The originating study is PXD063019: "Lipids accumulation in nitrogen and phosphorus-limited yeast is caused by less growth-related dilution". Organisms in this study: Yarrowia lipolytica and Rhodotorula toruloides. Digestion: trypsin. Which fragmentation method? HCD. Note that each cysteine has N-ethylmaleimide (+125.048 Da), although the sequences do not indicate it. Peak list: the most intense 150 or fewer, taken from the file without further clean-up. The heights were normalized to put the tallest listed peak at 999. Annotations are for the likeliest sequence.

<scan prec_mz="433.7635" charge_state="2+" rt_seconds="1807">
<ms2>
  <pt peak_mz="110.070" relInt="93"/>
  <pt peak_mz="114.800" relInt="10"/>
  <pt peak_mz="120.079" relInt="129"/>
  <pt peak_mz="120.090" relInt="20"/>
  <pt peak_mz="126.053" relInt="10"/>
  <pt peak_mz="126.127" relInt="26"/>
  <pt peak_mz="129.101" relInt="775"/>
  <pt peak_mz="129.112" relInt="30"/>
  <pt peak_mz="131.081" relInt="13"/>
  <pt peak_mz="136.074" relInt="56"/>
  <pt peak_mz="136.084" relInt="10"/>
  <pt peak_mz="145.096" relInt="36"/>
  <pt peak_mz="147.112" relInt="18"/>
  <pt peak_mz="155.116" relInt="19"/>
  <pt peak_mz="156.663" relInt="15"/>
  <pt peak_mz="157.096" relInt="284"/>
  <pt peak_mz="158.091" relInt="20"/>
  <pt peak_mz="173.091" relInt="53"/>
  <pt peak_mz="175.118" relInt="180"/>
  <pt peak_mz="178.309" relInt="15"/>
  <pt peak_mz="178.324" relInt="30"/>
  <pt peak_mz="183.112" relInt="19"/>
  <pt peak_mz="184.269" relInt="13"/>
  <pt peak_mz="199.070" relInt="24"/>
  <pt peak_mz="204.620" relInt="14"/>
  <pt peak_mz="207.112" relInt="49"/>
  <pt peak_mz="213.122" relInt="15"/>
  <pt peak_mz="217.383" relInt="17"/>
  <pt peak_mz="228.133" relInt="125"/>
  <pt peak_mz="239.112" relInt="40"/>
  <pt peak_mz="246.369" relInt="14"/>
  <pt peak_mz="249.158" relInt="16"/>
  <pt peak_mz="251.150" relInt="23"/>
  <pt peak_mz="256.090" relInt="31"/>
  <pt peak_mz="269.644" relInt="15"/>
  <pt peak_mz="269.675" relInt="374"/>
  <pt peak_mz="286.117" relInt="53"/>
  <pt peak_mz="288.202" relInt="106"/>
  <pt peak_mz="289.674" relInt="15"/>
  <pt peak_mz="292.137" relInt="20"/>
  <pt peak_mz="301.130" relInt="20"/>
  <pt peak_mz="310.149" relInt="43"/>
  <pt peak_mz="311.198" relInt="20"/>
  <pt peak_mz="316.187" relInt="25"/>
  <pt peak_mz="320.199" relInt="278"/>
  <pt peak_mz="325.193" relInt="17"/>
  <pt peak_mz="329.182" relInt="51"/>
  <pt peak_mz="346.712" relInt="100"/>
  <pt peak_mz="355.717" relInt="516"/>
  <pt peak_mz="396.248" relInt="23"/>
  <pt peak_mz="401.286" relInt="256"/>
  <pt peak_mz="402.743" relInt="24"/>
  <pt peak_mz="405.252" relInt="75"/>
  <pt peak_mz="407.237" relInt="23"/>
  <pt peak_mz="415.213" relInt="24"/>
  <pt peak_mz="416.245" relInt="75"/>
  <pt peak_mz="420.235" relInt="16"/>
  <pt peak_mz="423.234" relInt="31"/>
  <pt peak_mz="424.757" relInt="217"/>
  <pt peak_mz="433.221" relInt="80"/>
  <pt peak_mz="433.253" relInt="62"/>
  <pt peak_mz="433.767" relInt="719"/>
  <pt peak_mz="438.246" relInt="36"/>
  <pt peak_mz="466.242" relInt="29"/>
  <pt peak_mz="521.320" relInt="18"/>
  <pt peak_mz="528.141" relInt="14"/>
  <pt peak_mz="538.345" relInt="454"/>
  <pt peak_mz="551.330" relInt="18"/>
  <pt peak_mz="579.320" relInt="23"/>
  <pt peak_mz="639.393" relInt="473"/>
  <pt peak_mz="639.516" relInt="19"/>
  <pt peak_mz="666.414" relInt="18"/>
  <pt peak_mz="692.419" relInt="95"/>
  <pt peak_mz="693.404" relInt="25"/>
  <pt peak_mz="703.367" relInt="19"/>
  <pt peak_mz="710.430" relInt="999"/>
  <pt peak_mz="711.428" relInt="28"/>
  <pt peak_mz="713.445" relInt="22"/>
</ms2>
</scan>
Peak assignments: 175.118 (y1) | 288.202 (y2) | 401.286 (y3) | 538.345 (y4) | 269.675 (y4^2) | 639.393 (y5) | 320.199 (y5^2) | 710.430 (y6) | 355.717 (y6^2) | 405.252 (y7^2) | 157.096 (b2) | 228.133 (b3) | 329.182 (b4) | 466.242 (b5) | 579.320 (b6) | 692.419 (b7) | 346.712 (b7^2) | 158.091 (y1-17) | 521.320 (y4-17) | 311.198 (y5-18^2) | 693.404 (y6-17) | 396.248 (y7-18^2) | 129.101 (a2) | 438.246 (a5) | 551.330 (a6) | 424.757 (parent-18^2) | 145.096 (int. AT-28) | 173.091 (int. AT) | 239.112 (int. TH) | 251.150 (int. HL) | 292.137 (int. ATH-18) | 310.149 (int. ATH) | 423.234 (int. ATHL) | 110.070 (immonium H) | 129.112 (immonium R) | 711.428 (y6 iso1)
Best candidate: GVATHLLR - very high
Modified residues: none | Molecular formula: C38H67N13O10 | Error: -1.1 ppm | Cleavages seen: 7 of 7 | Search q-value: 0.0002 | Precursor neutral mass: 865.512 Da | Stretches of unproven order: none